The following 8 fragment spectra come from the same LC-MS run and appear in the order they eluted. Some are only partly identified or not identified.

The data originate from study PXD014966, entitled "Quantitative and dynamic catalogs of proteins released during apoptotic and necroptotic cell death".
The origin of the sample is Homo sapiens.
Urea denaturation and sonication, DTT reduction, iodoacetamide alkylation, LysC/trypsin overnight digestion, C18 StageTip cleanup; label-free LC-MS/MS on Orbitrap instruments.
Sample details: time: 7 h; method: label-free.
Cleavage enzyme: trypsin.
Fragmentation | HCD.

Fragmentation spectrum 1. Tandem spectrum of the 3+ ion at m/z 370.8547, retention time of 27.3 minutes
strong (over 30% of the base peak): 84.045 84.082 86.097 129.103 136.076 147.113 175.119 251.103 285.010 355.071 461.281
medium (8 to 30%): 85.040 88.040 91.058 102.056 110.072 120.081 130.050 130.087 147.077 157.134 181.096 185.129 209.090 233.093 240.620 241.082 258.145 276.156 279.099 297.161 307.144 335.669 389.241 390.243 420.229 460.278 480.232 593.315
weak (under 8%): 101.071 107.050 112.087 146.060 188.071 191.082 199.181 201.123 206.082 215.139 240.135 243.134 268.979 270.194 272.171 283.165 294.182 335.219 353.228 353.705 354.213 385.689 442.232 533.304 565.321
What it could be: no peptide assigned

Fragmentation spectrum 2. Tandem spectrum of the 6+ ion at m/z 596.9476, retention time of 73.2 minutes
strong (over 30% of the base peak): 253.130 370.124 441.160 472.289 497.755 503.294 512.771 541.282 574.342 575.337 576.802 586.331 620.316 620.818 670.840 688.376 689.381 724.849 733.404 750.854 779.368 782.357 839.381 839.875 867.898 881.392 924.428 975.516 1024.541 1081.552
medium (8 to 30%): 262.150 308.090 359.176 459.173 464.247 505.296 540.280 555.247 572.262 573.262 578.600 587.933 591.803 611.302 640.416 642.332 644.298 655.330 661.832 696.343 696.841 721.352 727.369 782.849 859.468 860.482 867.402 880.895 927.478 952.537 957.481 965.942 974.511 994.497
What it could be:
1) GLTEGLHGFHVHEFGDNTAGC[+57.0215]TSAGPH[+57.0215]FNPLSR - 40%
Fragment ions:
ion	m/z
y2	262.150
y7(2+)	464.247
y4	472.289
y8(2+)	512.771
y9(2+)	541.282
y10(2+)	576.802
b16(3+)	578.600
y5	586.331
y11-H2O(2+)	611.302
y11(2+)	620.316
y11(2+) iso1	620.818
y12-H2O(2+)	661.832
y12(2+)	670.840
y6	733.404
y13(2+)	750.854
y14(2+)	779.368
b16(2+)	867.402
b17(2+)	924.428
y7	927.478
b18-H2O(2+)	965.942
y8	1024.541
y9	1081.552

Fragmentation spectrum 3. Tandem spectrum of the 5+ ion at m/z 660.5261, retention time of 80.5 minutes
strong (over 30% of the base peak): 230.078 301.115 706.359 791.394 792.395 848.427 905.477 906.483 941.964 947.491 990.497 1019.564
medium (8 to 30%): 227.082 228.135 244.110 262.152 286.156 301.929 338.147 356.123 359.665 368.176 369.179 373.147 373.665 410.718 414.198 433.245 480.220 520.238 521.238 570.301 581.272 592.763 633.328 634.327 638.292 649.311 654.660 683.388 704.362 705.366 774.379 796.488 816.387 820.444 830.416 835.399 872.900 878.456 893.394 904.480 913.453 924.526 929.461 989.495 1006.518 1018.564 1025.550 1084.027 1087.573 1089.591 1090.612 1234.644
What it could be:
1) VDHQTGPIVWGEPGTN[-17.0265]GQHAFYQLIHQGTK - 45%
2) VDHQTGPIVWGEPGTNGQ[-17.0265]HAFYQLIHQGTK - 25%
Same sequence; the site is what is uncertain.
Fragment ions, taking the likeliest candidate:
ion	m/z
b7-NH3(2+)	359.665
b7(2+)	368.176
y4	433.245
b4	480.220
y5	570.301
b5	581.272
b6	638.292
y6	683.388
b8-H2O	830.416
b8	848.427
y16(2+)	913.453
y8	924.526
y17(2+)	941.964
b9	947.491
y18(2+)	990.497
y9	1087.573
y10	1234.644

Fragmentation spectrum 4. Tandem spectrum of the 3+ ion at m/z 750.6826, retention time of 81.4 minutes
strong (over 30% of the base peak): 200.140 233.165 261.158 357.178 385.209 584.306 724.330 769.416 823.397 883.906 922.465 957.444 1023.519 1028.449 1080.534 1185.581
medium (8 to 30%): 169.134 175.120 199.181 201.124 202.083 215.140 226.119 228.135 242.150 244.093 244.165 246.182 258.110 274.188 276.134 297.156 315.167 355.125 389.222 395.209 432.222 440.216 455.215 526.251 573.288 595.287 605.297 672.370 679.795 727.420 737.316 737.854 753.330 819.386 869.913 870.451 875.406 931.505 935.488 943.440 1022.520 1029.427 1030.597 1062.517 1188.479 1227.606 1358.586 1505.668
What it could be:
1) FIQENIFGIC[+57.0215]PH[+57.0215]MTEDNK - 40%
Fragment ions:
ion	m/z
a2	233.165
b2	261.158
b3	389.222
y11(2+)	679.795
y6	737.316
y12(2+)	753.330
y8	1028.449
y9	1188.479
y11	1358.586
y12	1505.668

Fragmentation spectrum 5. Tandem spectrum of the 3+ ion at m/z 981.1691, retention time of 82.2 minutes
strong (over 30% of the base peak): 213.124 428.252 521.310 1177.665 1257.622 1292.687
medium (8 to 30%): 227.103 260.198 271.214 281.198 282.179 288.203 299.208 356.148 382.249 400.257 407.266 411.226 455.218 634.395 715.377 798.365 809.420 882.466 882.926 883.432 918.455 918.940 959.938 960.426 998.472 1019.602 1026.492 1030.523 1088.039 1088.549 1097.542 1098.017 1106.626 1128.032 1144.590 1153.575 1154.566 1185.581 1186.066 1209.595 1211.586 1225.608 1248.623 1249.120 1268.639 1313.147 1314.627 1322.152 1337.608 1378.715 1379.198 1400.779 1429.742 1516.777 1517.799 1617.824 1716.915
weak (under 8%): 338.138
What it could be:
1) [+57.0215]-KIEPELDGSAQVTSHDASTNGLINFIK - 75%
Fragment ions:
ion	m/z
EP internal	227.103
y2	260.198
a2	271.214
b2-H2O	281.198
b2-NH3	282.179
b2	299.208
EPE-H2O internal	338.138
EPE internal	356.148
a3	400.257
y3	407.266
b3-NH3	411.226
b3	428.252
PELD internal	455.218
y4	521.310
y5	634.395
y13(2+)	715.377
y15(2+)	809.420
b7	882.466
b16(2+)	882.926
b16(2+) iso1	883.432
b17(2+)	918.455
y9	1019.602
y20(2+)	1030.523
y21(2+)	1088.039
y21(2+) iso1	1088.549
b10	1097.542
b21(2+)	1098.017
y10	1106.626
y22(2+)	1144.590
b22(2+)	1154.566
y11	1177.665
b11	1225.608
y24-H2O(2+)	1248.623
y24-NH3(2+)	1249.120
y24(2+)	1257.622
y12	1292.687
y25-H2O(2+)	1313.147
y25(2+)	1322.152
y13	1429.742
y14	1516.777
y15	1617.824
y16	1716.915

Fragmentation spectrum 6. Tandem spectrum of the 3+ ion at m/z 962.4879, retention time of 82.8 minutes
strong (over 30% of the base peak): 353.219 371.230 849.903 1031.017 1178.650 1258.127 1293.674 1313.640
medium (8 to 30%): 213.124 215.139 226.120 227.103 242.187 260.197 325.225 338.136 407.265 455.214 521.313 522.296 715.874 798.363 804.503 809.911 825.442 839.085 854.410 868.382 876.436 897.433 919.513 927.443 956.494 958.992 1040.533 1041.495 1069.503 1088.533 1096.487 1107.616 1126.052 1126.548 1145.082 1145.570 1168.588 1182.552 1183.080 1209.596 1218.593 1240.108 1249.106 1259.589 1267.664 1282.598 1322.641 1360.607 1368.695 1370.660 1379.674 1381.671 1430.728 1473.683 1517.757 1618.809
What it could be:
1) KIEPELDGSAQVTSHDASTN[+0.9840]GLINFIK - 98%
Chemical formula: C125H201N33O45
Explained intensity: 68%
Stretches of unproven order: K1-I2, G8-S9, S18-T19, G21-L22, I26-K27
Fragment ions:
ion	m/z
EP internal	227.103
b2	242.187
y2	260.197
b3-H2O	353.219
b3	371.230
y3	407.265
PELD internal	455.214
y4	521.313
y13(2+)	715.874
y7	804.503
y15(2+)	809.911
b7	825.442
y24(3+)	839.085
b16(2+)	854.410
y8	919.513
p-H2O(3+)	956.494
y18(2+)	958.992
y20(2+)	1031.017
b10	1040.533
b20(2+)	1041.495
y21(2+)	1088.533
y10	1107.616
b22(2+)	1126.548
y22(2+)	1145.082
b11	1168.588
y11	1178.650
b23(2+)	1183.080
y23(2+)	1209.596
b24(2+)	1240.108
y24-H2O(2+)	1249.106
y24(2+)	1258.127
b12	1267.664
y12	1293.674
b25(2+)	1313.640
y25(2+)	1322.641
b13	1368.695
y26-NH3(2+)	1370.660
y13	1430.728
y14	1517.757
y15	1618.809

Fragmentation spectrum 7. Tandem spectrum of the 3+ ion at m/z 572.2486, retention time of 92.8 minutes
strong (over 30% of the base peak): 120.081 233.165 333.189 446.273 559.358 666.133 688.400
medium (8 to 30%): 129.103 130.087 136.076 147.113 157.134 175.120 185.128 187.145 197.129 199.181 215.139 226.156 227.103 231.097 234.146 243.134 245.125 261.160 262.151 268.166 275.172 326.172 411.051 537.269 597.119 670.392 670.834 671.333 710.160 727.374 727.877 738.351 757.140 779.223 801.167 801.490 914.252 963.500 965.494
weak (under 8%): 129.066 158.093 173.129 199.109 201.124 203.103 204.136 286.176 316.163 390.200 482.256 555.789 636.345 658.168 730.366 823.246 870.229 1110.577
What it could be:
1) GAGTDEGC[+57.0215]LIEILASR with an iron(III) ion in place of three protons (+52.911 Da); the site is not settled - 90%
Fragment ions:
ion	m/z
b2	129.066
a3	158.093
y1	175.120
y2-NH3	245.125
y2	262.151
y3-NH3	316.163
y3	333.189
y4	446.273
y5	559.358
y6-H2O	670.392
y6	688.400
b8	801.167
y7	801.490
b9	914.252

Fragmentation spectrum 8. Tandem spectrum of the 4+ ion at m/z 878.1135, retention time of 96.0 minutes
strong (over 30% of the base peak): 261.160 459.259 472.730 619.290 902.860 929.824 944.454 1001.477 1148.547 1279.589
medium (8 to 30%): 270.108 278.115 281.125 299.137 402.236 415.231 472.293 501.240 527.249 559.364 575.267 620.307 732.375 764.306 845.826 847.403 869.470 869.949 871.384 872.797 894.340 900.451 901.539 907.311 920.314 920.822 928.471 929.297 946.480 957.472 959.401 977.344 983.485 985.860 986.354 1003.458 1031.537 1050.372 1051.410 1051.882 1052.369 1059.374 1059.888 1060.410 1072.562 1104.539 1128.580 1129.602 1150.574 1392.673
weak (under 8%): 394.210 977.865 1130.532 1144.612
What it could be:
1) LFPNSLDQTDMHGDSEYNIMFGPDIC[+57.0215]GPGTK plus an iron(III) ion in place of three protons (+52.911 Da), site not determined - 40%
Fragment ions:
ion	m/z
b2	261.160
GPD internal	270.108
YN internal	278.115
PNS-H2O internal	281.125
PNS internal	299.137
y4	402.236
y5	459.259
y9(2+)	472.730
y10(2+)	501.240
y6	619.290
y7	732.375
y8	847.403
y9	944.454
y10	1001.477
y28(3+)	1051.410
y11-H2O	1130.532
y11	1148.547
y12	1279.589
y13	1392.673